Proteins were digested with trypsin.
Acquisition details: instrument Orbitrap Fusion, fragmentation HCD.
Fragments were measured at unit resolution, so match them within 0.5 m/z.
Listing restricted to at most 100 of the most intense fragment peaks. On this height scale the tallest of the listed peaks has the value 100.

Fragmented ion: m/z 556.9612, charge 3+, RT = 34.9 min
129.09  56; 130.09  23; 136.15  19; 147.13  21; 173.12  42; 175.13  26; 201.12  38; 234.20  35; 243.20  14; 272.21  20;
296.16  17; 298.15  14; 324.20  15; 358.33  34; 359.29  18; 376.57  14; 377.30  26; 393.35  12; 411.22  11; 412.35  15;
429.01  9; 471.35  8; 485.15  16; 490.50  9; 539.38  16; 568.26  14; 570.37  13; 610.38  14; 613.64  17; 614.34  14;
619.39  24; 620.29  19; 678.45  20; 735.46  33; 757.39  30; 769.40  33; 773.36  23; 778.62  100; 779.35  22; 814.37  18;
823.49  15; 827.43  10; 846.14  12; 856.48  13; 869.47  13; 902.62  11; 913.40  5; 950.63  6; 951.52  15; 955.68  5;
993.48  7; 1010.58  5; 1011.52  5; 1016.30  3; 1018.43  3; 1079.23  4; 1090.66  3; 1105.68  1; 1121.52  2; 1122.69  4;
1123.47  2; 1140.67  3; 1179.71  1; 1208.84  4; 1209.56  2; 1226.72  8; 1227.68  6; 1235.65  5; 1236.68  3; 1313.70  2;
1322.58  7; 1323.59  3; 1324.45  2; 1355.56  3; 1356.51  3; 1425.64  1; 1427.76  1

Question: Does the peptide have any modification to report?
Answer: No modifications to list.

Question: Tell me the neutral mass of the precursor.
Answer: 1667.862 Da, which is the difference m/z − 1.00728 multiplied by 3.

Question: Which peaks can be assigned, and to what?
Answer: 147.13 [y1 +K], 234.20 [y2 +S], 175.13 [y3++ +D], 1010.58 [y8], 570.37 [y9++ +E], 1226.72 [y10 +S], 613.64 [y10++], 1355.56 [y11 +E], 678.45 [y11++], 490.50 [y12+++ +L], 778.62 [y13++ +S], 201.12 [b2 +IS], 951.52 [b8], 129.09 [y1-H2O], 993.48 [y8-NH3], 1121.52 [y9-H2O], 1209.56 [y10-NH3], 769.40 [y13-H2O++], 173.12 [a2], 296.16 [b3-H2O or y5++], 136.15 [Y immonium], 1227.68 [y10 isotope], 1356.51 [y11 isotope]

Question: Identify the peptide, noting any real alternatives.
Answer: ISLESEYEKIKDSK - high

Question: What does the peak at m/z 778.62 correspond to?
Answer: m/z 778.62 is labelled y13++, which refers to the last 13 residues (SLESEYEKIKDSK), charge 2+.

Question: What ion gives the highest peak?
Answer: m/z 778.62 is labelled y13++, which refers to the last 13 residues (SLESEYEKIKDSK), charge 2+.

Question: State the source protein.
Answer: Cytochrome c oxidase assembly protein COX16 homolog, mitochondrial (COX16, Q9P0S2), residues 61 to 74.

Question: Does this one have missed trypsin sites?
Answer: 2: after K9 and K11.